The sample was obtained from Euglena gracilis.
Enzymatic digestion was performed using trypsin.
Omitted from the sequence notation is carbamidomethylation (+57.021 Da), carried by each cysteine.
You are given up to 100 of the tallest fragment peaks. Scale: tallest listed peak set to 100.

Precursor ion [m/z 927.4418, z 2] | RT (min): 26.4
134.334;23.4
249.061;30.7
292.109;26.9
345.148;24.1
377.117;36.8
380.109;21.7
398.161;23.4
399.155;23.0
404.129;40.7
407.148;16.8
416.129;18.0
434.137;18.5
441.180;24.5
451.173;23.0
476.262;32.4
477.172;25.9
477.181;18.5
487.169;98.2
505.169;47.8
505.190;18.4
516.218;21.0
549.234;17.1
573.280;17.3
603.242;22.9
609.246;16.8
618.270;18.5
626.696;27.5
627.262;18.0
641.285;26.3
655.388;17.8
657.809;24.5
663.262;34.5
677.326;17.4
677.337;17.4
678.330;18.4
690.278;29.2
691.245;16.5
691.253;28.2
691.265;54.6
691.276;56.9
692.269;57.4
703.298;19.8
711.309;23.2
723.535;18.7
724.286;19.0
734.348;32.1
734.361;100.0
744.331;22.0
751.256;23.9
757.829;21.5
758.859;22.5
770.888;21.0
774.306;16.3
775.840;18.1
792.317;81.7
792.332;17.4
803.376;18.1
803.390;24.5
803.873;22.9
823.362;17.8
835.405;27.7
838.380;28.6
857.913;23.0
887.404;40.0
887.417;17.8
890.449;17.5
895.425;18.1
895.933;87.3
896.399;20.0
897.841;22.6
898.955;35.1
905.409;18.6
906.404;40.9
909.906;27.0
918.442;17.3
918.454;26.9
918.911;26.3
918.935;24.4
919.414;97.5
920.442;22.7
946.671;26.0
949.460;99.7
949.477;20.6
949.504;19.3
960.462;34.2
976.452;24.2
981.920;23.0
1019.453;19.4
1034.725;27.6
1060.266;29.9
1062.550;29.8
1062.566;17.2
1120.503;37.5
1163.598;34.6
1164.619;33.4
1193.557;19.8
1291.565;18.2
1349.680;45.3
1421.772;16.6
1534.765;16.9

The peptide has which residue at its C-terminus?
R, arginine.

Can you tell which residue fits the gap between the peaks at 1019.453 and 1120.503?
The observed gap, 101.050, agrees with the residue mass of threonine (T), 101.048.

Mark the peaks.
y4+ at 476.26 | y6+ at 677.34 | y7+ at 734.36 | y8+ at 835.41 | y9+ at 949.48 | y10+ at 1062.55 | y11+ at 1163.60 | y12+ at 1349.68 | y15+ at 1534.77 | y16++ at 803.39 | b6+ at 505.19 | b7+ at 691.28 | b8+ at 792.33 | b9+ at 905.41 | b10+ at 1019.45 | b11+ at 1120.50 | b13+ at 1291.57 | y11-H2O++ at 573.28 | y15-H2O++ at 758.86 | b8-H2O+ at 774.31 | b9-H2O+ at 887.40 | precursor-H2O++ at 918.44 | precursor-NH3++ at 918.94 | y11+ iso1 at 1164.62

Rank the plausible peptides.
TM(+15.99)AGGAWTLNTGNSTTVR
How sure: 0.99

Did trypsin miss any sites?
Zero missed sites.

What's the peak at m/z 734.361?
At m/z 734.361: y7+, corresponding to the last 7 residues (GNSTTVR), charge 1+.